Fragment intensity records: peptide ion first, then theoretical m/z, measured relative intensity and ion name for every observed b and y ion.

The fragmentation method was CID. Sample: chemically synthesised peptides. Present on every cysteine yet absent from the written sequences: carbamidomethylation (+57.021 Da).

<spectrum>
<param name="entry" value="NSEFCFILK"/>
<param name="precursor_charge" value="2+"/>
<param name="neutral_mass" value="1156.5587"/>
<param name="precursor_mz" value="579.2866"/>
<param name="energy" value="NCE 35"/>
<masses>202.082 260.197 331.125 340.694 373.281 414.228 478.193 478.749 520.349 522.265 638.224 680.380 785.292 827.448 898.376 956.491 1011.460 1043.523</masses>
<heights>25 14 27 1 6 57 8 4 14 16 3 38 2 100 6 46 6 3</heights>
<ann>"b2" "y2" "b3" "y5 2+" "y3" "y6 2+" "b4" "y7 2+" "y4" "y8 2+" "b5" "y5" "b6" "y6" "b7" "y7" "b8" "y8"</ann>
</spectrum>

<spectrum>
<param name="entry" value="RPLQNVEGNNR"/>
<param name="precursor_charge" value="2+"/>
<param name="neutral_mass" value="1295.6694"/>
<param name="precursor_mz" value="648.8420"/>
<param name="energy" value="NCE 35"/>
<masses>254.161 289.162 305.177 344.672 354.711 367.245 401.694 403.205 419.233 447.743 460.226 495.304 522.265 561.786 570.791 589.269 609.347 688.337 708.415 802.380 837.458 894.479 930.439 1008.522 1043.523 1122.565 1140.576</masses>
<heights>9 3 1 1 1 3 1 2 1 1 89 10 1 6 13 8 14 8 19 11 100 8 11 14 11 26 46</heights>
<ann>"b2" "y2" "b5 2+" "y6 2+" "b6 2+" "b3" "y7 2+" "y3" "b7 2+" "b8 2+" "y4" "b4" "y9 2+" "b10 2+" "y10 2+" "y5" "b5" "y6" "b6" "y7" "b7" "b8" "y8" "b9" "y9" "b10" "y10"</ann>
</spectrum>

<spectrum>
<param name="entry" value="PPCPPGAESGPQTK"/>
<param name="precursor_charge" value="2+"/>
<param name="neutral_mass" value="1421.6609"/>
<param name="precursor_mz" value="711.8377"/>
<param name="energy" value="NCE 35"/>
<masses>248.160 355.143 373.688 376.219 409.206 452.196 473.272 486.243 530.293 534.770 549.249 606.270 614.785 617.325 663.311 677.308 746.368 806.350 817.405 874.427 893.382 950.404 971.479 1047.456 1068.532 1175.515 1228.563 1276.563 1325.615</masses>
<heights>7 33 1 1 1 6 9 21 8 44 1 16 32 27 22 9 7 27 4 10 8 21 34 1 100 16 11 7 2</heights>
<ann>"y2" "b3" "y7 2+" "y3" "y8 2+" "b4" "y4" "y10 2+" "y5" "y11 2+" "b5" "b6" "y12 2+" "y6" "y13 2+" "b7" "y7" "b8" "y8" "y9" "b9" "b10" "y10" "b11" "y11" "b12" "y12" "b13" "y13"</ann>
</spectrum>

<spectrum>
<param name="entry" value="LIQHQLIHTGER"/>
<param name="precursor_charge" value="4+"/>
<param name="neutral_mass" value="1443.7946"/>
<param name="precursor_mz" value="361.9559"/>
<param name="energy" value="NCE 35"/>
<masses>152.584 200.435 238.129 275.824 318.510 328.531 356.690 362.214 413.233 424.235 462.231 492.293 545.791 571.327 599.290 609.821 620.352 666.363 712.374 733.436 825.458 846.520 953.516</masses>
<heights>1 100 1 1 1 1 1 1 19 1 19 17 23 1 5 1 2 1 1 1 1 1 1</heights>
<ann>"y2 2+" "y5 3+" "y6 3+" "y7 3+" "y8 3+" "b8 3+" "y6 2+" "b9 3+" "y7 2+" "b11 3+" "y4" "b4" "y9 2+" "b10 2+" "y5" "y10 2+" "b5" "y11 2+" "y6" "b6" "y7" "b7" "y8"</ann>
</spectrum>

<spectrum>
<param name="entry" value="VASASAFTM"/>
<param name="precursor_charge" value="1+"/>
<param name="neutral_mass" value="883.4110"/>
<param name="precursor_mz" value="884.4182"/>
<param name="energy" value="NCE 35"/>
<masses>251.106 258.145 329.182 398.174 416.214 469.212 487.251 556.244 627.281 634.320 714.313 735.367 785.350</masses>
<heights>1 1 5 24 6 43 43 19 12 100 37 73 2</heights>
<ann>"y2" "b3" "b4" "y3" "b5" "y4" "b6" "y5" "y6" "b7" "y7" "b8" "y8"</ann>
</spectrum>

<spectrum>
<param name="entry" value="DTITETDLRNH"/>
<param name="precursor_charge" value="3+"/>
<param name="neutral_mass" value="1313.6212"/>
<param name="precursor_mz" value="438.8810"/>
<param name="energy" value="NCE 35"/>
<masses>156.077 217.082 270.120 270.156 327.670 330.166 378.193 426.221 442.715 493.239 523.262 539.305 549.781 560.256 580.283 600.304 654.332 661.304 755.379 776.331 884.422 889.415 985.470 1098.554 1159.559</masses>
<heights>11 13 20 20 1 5 5 7 2 81 2 2 100 2 7 5 1 1 1 1 1 1 1 1 1</heights>
<ann>"y1" "b2" "y2" "y4 2+" "y5 2+" "b3" "y6 2+" "y3" "y7 2+" "y8 2+" "b9 2+" "y4" "y9 2+" "b5" "b10 2+" "y10 2+" "y5" "b6" "y6" "b7" "y7" "b8" "y8" "y9" "b10"</ann>
</spectrum>

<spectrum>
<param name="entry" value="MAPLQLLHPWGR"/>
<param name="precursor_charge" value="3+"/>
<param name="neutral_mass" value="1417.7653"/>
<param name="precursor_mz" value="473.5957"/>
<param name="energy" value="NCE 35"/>
<masses>175.119 203.085 232.140 258.140 300.138 326.669 383.211 413.222 418.220 439.753 452.757 501.284 503.783 515.273 541.280 560.325 608.851 622.834 644.370 652.331 654.364 765.415 767.448 878.500 904.507</masses>
<heights>5 7 1 1 1 3 1 1 1 1 1 1 3 1 1 2 100 1 8 1 1 1 1 1 1</heights>
<ann>"y1" "b2" "y2" "y4 2+" "b3" "y5 2+" "y6 2+" "b4" "y3" "y7 2+" "b8 2+" "b9 2+" "y8 2+" "y4" "b5" "y9 2+" "y10 2+" "b11 2+" "y11 2+" "y5" "b6" "y6" "b7" "y7" "b8"</ann>
</spectrum>

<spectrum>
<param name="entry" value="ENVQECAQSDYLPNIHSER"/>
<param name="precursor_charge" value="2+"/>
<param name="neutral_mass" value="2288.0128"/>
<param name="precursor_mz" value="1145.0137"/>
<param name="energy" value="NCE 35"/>
<masses>343.161 391.194 471.220 528.253 600.262 622.307 641.337 665.823 755.379 760.293 765.371 831.330 852.432 959.389 965.516 973.937 993.437 1046.421 1080.492 1128.580 1161.448 1243.607 1324.511 1330.639 1437.595 1458.697 1529.734 1534.648 1648.691 1689.765 1761.775 1818.807 1898.834 1946.866 1985.866</masses>
<heights>1 5 1 13 2 1 3 1 2 1 1 2 100 2 23 4 1 2 3 27 2 8 4 13 9 5 5 1 1 5 2 2 2 1 1</heights>
<ann>"b3" "y3" "b4" "y4" "b5" "y10 2+" "y5" "y11 2+" "y6" "b6" "y13 2+" "b7" "y7" "b8" "y8" "y16 2+" "b17 2+" "b9" "y18 2+" "y9" "b10" "y10" "b11" "y11" "b12" "y12" "y13" "b13" "b14" "y14" "b15" "y15" "b16" "y16" "b17"</ann>
</spectrum>

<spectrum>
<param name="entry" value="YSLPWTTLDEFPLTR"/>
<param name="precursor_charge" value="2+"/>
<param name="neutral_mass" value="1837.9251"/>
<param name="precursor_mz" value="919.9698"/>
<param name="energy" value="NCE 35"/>
<masses>276.167 364.187 389.251 439.224 461.239 486.303 546.290 633.372 647.319 689.854 738.380 748.366 762.414 794.922 838.438 849.414 877.441 962.498 990.525 1077.525 1091.573 1192.621 1206.568 1353.636 1378.700 1450.689 1475.753 1563.773 1588.837 1664.821 1675.869</masses>
<heights>1 1 1 1 1 19 1 13 2 1 100 2 8 26 1 1 19 2 13 3 14 16 3 6 3 1 20 1 1 1 1</heights>
<ann>"y2" "b3" "y3" "y7 2+" "b4" "y4" "y9 2+" "y5" "b5" "y11 2+" "y12 2+" "b6" "y6" "y13 2+" "y14 2+" "b7" "y7" "b8" "y8" "b9" "y9" "y10" "b10" "b11" "y11" "b12" "y12" "b13" "y13" "b14" "y14"</ann>
</spectrum>

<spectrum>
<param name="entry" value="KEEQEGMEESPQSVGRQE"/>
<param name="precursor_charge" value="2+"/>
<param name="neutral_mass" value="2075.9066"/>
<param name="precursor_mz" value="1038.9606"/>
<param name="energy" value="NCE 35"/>
<masses>387.187 432.220 489.242 494.246 515.246 588.310 589.237 623.289 644.289 675.342 701.310 717.320 745.309 794.843 803.401 823.354 832.351 845.870 900.453 901.405 910.392 961.393 965.434 974.913 987.485 1090.436 1116.528 1177.468 1245.571 1274.521 1376.611 1402.579 1433.633 1489.611 1562.675 1588.680 1645.701 1690.734 1801.802 1819.776 1948.819</masses>
<heights>4 3 41 1 2 12 2 1 9 32 2 1 1 1 4 1 10 2 100 49 10 17 24 15 89 29 48 26 43 2 14 16 66 5 21 26 2 10 4 8 5</heights>
<ann>"b3" "y3" "y4" "y9 2+" "b4" "y5" "b10 2+" "y11 2+" "b5" "y6" "b6" "y13 2+" "b13 2+" "b14 2+" "y7" "b15 2+" "b7" "y15 2+" "y8" "b16 2+" "y16 2+" "b8" "b17 2+" "y17 2+" "y9" "b9" "y10" "b10" "y11" "b11" "y12" "b12" "y13" "b13" "y14" "b14" "b15" "y15" "b16" "y16" "y17"</ann>
</spectrum>

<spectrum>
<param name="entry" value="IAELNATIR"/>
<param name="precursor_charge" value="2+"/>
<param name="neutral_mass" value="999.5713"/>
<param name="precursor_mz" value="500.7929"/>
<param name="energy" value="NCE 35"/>
<masses>175.119 185.128 230.648 287.669 288.203 314.171 344.211 389.251 408.732 427.255 444.251 460.288 541.298 574.331 612.335 687.415 713.383 816.457 826.467 887.495</masses>
<heights>6 25 1 1 11 26 1 28 14 19 9 23 8 60 6 49 3 100 3 22</heights>
<ann>"y1" "b2" "y4 2+" "y5 2+" "y2" "b3" "y6 2+" "y3" "y7 2+" "b4" "y8 2+" "y4" "b5" "y5" "b6" "y6" "b7" "y7" "b8" "y8"</ann>
</spectrum>